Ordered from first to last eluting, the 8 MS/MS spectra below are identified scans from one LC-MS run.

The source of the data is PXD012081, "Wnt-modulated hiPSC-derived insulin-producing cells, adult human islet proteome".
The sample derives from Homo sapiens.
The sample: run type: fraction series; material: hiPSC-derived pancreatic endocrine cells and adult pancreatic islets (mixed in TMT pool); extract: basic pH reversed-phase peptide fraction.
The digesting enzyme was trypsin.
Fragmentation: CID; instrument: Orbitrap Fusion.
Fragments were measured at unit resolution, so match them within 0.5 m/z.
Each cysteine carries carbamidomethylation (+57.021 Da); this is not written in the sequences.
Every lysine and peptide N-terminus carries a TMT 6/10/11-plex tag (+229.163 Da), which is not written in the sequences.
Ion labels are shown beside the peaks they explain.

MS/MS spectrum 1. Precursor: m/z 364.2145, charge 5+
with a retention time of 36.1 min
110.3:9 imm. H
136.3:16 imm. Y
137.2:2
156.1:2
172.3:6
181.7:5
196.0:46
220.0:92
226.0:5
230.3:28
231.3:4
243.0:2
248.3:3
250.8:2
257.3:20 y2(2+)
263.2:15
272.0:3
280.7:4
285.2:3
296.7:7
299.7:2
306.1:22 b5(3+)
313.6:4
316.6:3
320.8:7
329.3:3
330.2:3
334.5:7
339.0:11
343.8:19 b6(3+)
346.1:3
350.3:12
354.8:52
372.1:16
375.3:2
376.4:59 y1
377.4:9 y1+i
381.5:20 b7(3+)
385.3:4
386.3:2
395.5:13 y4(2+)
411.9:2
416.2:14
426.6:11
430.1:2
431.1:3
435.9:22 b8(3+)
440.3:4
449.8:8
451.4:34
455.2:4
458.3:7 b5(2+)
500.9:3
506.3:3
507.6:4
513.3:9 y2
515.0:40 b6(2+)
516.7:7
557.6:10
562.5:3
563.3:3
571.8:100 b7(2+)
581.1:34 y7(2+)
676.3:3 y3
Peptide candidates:
1. RRDEELIYHK - 0.99
Modifications: only the fixed ones
Chemical formula: C75[13C]8H135N21[15N]2O22
Matched intensity: 46%
Bond coverage: 6 of 9
Protein's organism: Homo sapiens

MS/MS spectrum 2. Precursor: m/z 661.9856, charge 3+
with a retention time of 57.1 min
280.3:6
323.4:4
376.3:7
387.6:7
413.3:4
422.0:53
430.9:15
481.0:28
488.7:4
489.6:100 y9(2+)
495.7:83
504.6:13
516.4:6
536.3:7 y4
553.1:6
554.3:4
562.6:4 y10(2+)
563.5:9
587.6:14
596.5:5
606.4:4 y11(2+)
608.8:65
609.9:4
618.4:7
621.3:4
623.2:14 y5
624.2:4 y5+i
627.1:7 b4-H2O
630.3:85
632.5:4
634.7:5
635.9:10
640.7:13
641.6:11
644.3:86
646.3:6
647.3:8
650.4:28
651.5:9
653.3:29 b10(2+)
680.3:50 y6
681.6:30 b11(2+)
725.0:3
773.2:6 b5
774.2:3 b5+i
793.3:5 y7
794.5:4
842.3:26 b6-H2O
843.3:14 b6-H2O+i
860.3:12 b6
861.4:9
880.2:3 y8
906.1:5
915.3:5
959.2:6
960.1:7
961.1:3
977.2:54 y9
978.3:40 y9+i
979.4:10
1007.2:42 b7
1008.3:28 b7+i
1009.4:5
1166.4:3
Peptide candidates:
1. TGQEQSFPSLGSCNSR - 0.99
Modifications: only the fixed ones
Chemical formula: C78[13C]4H131N24[15N]O30S
Matched intensity: 42%
Bond coverage: 8 of 15
Protein's organism: Homo sapiens

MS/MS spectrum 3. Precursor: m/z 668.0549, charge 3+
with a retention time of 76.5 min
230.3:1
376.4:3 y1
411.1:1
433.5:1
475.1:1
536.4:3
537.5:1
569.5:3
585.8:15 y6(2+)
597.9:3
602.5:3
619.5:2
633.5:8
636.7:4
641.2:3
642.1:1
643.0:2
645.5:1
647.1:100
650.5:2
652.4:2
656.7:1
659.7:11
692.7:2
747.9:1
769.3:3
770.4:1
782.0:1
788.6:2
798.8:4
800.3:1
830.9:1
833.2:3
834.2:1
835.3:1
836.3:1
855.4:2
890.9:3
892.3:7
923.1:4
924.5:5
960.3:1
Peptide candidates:
1. IM(ox)EVDYSVSKK - 0.90
Modifications: oxidation on M2
Chemical formula: C81[13C]12H155N16[15N]3O26S
Matched intensity: 8%
Bond coverage: 2 of 10
Protein's organism: Homo sapiens

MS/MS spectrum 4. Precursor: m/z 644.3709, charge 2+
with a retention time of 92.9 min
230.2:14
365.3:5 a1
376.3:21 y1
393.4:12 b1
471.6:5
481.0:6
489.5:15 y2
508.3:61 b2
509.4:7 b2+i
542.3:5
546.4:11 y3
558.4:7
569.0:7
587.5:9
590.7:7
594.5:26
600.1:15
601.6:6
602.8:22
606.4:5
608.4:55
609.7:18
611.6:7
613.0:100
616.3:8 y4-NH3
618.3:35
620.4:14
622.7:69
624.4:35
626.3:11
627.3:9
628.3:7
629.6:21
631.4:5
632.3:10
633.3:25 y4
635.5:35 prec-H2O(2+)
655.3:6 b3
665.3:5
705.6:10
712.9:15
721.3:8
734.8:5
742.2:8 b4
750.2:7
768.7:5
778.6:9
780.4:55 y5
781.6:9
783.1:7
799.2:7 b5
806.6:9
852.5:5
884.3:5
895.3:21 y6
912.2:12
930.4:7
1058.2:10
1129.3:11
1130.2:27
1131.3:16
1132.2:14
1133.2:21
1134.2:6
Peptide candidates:
1. YDFSGLK - 0.99
Modifications: only the fixed ones
Chemical formula: C55[13C]8H96N10[15N]2O16
Matched intensity: 28%
Bond coverage: 6 of 6
Protein's organism: Homo sapiens

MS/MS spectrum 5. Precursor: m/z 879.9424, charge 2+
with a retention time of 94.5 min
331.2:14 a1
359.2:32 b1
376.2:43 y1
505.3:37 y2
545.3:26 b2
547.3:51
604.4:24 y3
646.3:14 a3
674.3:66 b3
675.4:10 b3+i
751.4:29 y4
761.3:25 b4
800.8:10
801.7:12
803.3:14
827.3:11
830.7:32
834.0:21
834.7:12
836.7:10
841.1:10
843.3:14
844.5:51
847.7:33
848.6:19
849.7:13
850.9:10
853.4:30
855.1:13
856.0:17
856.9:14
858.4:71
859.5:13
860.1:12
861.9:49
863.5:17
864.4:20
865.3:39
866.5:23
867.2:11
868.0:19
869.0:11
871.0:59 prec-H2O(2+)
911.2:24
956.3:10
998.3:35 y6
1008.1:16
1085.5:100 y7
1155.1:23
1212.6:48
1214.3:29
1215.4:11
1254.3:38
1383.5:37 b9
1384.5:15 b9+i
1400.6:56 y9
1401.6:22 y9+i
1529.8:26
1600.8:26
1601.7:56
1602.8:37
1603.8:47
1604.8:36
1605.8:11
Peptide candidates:
1. EWESSCFVEK - 0.99
Modifications: only the fixed ones
Chemical formula: C73[13C]8H121N15[15N]2O24S
Matched intensity: 37%
Bond coverage: 8 of 9
Protein's organism: Homo sapiens

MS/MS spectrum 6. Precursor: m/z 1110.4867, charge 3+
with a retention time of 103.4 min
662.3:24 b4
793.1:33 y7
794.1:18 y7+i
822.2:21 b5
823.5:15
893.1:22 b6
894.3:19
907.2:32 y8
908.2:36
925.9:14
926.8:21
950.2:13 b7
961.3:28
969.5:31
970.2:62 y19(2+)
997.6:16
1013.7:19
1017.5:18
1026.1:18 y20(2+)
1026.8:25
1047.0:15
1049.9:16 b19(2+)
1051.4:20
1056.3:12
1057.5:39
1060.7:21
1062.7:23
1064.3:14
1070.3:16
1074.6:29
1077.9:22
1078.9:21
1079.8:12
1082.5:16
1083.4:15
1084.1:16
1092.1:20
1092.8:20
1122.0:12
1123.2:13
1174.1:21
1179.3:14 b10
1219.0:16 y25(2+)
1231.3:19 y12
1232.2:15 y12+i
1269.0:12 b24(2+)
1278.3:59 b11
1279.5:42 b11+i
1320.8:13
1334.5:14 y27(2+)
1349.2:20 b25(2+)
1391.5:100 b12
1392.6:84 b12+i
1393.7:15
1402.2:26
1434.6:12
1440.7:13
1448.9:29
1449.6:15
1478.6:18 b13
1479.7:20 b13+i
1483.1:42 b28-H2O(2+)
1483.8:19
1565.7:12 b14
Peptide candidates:
1. TSMICAGGDGVISSCNGDSGGPLNCQASDGR - 0.90
Modifications: only the fixed ones
Chemical formula: C126[13C]4H214N41[15N]O52S4
Matched intensity: 50%
Bond coverage: 13 of 30
Protein's organism: Homo sapiens

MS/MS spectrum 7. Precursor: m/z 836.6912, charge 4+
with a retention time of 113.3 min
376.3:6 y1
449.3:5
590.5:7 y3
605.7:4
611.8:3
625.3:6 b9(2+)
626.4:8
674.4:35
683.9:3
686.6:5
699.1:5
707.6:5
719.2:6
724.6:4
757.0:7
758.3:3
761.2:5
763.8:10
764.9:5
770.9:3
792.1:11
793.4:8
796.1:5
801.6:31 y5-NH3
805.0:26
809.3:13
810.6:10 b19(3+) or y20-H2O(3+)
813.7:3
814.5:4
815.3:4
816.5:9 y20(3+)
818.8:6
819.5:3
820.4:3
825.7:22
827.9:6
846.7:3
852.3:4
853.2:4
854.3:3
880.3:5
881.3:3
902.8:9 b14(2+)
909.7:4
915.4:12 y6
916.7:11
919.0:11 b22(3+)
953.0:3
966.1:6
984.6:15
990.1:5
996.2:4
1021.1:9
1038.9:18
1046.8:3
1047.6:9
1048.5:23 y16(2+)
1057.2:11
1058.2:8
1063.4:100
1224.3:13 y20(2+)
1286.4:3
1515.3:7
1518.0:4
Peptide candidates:
1. YFSNRPGPTPGCQLPRPNCPVETLK - 0.99
Modifications: only the fixed ones
Chemical formula: C142[13C]8H237N39[15N]2O41S2
Matched intensity: 22%
Bond coverage: 6 of 24
Protein's organism: Homo sapiens

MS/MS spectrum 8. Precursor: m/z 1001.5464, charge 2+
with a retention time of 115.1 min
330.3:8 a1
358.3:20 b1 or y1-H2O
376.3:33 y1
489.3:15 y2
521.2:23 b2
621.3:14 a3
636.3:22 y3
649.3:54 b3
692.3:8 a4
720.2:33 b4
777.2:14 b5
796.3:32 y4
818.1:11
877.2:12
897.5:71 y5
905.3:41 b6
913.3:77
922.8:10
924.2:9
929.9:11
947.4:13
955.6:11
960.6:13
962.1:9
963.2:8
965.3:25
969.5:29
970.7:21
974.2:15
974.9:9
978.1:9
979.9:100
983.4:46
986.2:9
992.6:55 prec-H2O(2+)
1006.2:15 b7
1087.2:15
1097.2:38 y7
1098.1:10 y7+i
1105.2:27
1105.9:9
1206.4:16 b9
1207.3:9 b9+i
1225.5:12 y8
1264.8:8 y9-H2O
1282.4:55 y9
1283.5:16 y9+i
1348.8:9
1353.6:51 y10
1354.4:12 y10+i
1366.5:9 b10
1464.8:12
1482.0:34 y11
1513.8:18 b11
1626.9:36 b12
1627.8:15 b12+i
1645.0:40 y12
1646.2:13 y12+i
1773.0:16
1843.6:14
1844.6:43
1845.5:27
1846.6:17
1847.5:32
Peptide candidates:
1. QYQAGQTVTCFLK - 0.99
Modifications: only the fixed ones
Chemical formula: C84[13C]8H146N20[15N]2O25S
Matched intensity: 56%
Bond coverage: 12 of 12
Protein's organism: Homo sapiens